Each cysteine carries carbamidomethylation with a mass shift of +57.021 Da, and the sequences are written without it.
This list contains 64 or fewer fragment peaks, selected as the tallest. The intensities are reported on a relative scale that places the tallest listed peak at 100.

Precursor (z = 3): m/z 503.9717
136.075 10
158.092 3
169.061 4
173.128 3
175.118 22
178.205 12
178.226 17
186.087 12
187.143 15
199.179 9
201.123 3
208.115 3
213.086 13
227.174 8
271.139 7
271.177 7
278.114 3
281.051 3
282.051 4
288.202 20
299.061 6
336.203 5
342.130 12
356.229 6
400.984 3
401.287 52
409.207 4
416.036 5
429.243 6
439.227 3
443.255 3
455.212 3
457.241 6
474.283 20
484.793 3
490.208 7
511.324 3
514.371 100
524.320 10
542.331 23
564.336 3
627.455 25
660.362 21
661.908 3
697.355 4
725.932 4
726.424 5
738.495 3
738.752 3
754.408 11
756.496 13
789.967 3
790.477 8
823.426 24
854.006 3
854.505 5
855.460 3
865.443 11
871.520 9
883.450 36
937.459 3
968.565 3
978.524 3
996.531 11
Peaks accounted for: y4+ at 514.371; y3+ at 401.287; b7+ at 883.450; y5+ at 627.455; b4+ at 542.331; y1+ at 175.118; y2+ at 288.202; y6+ at 756.496; int(PD) at 213.086; int(PDE) at 342.130; b8+ at 996.531; b7-H2O+ at 865.443; b6+ at 754.408; b4-H2O+ at 524.320; int(II-CO) at 199.179; y7+ at 871.520; int(II) at 227.174; y2-NH3+ at 271.177; b2+ at 356.229; int(K[GG]SV) at 429.243; y7-NH3+ at 854.505; y8+ at 968.565; b8-H2O+ at 978.524; int(PDEI) at 455.212; b3+ at 443.255; a7+ at 855.460; y8++ at 484.793; y6-H2O+ at 738.495; y1-NH3+ at 158.092
Putative IDs:
1. LK[GG]SVPDEIILLR (secure)
Formula: C68H120N18O20; Calculated mass: 1508.8926 Da; Error: +0.4 ppm; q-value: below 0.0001; Protein: Leucine-rich repeat-containing protein 40 (LRRC40, Q9H9A6); Location: 301-312; Protein's organism: Homo sapiens

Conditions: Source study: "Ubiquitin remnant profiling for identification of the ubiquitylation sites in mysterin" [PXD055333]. Derived from Homo sapiens. Recorded for this sample: strain: HEK293T; material: cells; genotype: mysterin RING finger mutant (H4014N) overexpression; extract: K-ε-GG ubiquitin remnant peptide enrichment. The peptides come from proteins digested with trypsin. The measurements used Orbitrap Fusion Lumos as the mass spectrometer and HCD for fragmentation.